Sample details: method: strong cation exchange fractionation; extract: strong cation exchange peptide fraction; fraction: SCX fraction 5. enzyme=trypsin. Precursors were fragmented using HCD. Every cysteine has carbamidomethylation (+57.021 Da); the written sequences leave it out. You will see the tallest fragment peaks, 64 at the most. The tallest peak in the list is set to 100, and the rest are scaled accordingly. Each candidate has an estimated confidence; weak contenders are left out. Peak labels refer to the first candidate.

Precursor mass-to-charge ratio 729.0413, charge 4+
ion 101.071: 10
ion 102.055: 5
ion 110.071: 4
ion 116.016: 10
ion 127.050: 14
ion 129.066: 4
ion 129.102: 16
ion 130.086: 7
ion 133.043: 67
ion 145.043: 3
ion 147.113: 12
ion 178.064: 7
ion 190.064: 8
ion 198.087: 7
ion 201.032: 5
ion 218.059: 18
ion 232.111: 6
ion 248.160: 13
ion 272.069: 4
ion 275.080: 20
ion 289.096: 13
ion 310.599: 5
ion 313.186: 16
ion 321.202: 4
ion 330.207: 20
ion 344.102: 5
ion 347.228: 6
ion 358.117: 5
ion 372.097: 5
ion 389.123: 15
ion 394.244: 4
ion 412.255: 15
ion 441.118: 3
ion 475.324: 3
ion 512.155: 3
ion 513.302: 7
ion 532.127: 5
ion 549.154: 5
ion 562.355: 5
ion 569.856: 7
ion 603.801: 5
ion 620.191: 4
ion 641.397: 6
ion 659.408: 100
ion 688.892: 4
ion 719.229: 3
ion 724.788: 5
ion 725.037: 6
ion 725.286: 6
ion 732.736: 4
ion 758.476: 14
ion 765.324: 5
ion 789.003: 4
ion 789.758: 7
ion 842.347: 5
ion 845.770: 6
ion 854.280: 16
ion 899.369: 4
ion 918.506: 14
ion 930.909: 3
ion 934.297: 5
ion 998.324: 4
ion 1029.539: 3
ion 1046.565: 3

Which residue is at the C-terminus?
Lysine, written K.

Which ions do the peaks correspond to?
y1 at 147.11, y2 at 248.16, y3 at 347.23, y4 at 475.32, y5 at 562.36, y6 at 659.41, y6++ at 330.21, y7 at 758.48, y8 at 918.51, y9 at 1046.57, y10++ at 603.80, y15++ at 930.91, y18+++ at 765.32, y19+++ at 789.00, y20+++ at 842.35, y22+++ at 899.37, b2 at 218.06, b3 at 275.08, b4 at 389.12, b5 at 549.15, b6 at 620.19, b12++ at 732.74, b13++ at 789.76, b14++ at 854.28, b15++ at 934.30, b16++ at 998.32, y1-H2O at 129.10, y1-NH3 at 130.09, y6-H2O at 641.40, y6-H2O++ at 321.20, y9-NH3 at 1029.54, b4-NH3 at 372.10, b5-NH3 at 532.13, b14-NH3++ at 845.77, a1 at 133.04, a2 at 190.06, prec-NH3++++ at 724.79, internal-CQ at 289.10, internal-PSK at 313.19, internal-VPSK at 412.26, internal-PSKVT at 513.30, imm. Q at 101.07, imm. E at 102.06, imm. H at 110.07, prec-NH3++++ isotope at 725.04, prec-NH3++++ 2nd isotope at 725.29

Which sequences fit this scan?
CGGNCACCLHNCNECQCVPSKVTK (confidence 0.99)

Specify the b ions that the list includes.
b2, b3, b4, b5, b6, b12, b13, b14, b15 and b16.

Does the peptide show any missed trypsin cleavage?
Yes, 1: after K21.

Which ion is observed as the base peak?
The peak at m/z 659.408 is the ion y6, which here means the last 6 residues (PSKVTK), charge 1+.

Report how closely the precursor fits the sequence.
Error in ppm: -0.4 (calculated m/z 729.0416).